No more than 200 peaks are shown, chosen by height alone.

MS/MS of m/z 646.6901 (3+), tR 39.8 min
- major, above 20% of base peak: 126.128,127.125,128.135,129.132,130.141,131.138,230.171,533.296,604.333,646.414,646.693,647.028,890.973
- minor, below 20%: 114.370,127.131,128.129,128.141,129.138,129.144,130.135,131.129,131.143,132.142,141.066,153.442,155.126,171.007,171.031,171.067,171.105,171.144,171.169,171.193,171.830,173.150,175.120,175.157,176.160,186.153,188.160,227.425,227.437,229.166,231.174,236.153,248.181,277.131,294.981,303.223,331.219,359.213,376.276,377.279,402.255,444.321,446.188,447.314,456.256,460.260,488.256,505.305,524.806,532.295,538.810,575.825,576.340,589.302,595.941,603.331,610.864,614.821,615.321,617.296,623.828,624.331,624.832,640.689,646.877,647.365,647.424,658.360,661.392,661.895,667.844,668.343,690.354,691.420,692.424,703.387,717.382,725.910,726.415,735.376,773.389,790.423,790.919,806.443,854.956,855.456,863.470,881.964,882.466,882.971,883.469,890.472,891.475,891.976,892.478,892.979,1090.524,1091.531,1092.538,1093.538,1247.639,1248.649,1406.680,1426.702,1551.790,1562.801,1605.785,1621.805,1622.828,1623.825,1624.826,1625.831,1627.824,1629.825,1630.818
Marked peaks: 376.276 y1 | 691.420 y4 | 806.443 y5 | 863.470 y6 | 610.864 y7++ | 661.392 y8++ | 725.910 y9++ | 790.423 y10++ | 359.213 b1 | 488.256 b2 | 617.296 b3 | 1247.639 b7 | 624.331 b7++ | 667.844 b8++ | 717.382 b9++ | 1562.801 b10 | 773.389 b10-NH3++ | 331.219 a1 | 460.260 a2 | 589.302 a3 | 640.689 p-H2O+++ | 646.693 p+++ | 230.171 whole tag | 126.128 reporter ion | 127.125 reporter ion | 127.131 reporter ion | 128.129 reporter ion | 128.135 reporter ion | 128.141 reporter ion | 129.132 reporter ion | 129.138 reporter ion | 129.144 reporter ion | 130.135 reporter ion | 130.141 reporter ion | 131.138 reporter ion | 131.143 reporter ion | 132.142 reporter ion isotope | 231.174 whole tag isotope | 377.279 y1 isotope | 624.832 b7++ isotope | 647.028 p+++ isotope | 647.365 p+++ 2nd isotope | 661.895 y8++ isotope | 668.343 b8++ isotope | 692.424 y4 isotope | 726.415 y9++ isotope | 790.919 y10++ isotope | 1248.649 b7 isotope
Candidate peptides:
- [+229.1629]-EEETK[+229.1629]GDSVEK[+229.1629], probability 0.90
PTMs: a TMT 6/10/11-plex tag on the N-terminus, a TMT 6/10/11-plex tag on K5 and a TMT 6/10/11-plex tag on K11
Monoisotopic mass: 1937.0562 Da
Error: -4.0 ppm
Backbone bonds with an ion: 10 of 10
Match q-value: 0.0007
Source protein: Zinc finger CCCH domain-containing protein 14 (ZC3H14, Q6PJT7)
Neutral mass: 1937.048 Da
Order taken from the database: none

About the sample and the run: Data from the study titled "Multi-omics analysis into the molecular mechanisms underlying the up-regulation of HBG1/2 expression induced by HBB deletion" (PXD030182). This one is from Homo sapiens. The sample: strain: HUDEP2; material: cells; mixed conditions: wild type and HBB knockout. For digestion, trypsin was used. Fragment spectra were generated by HCD and measured on LTQ Orbitrap.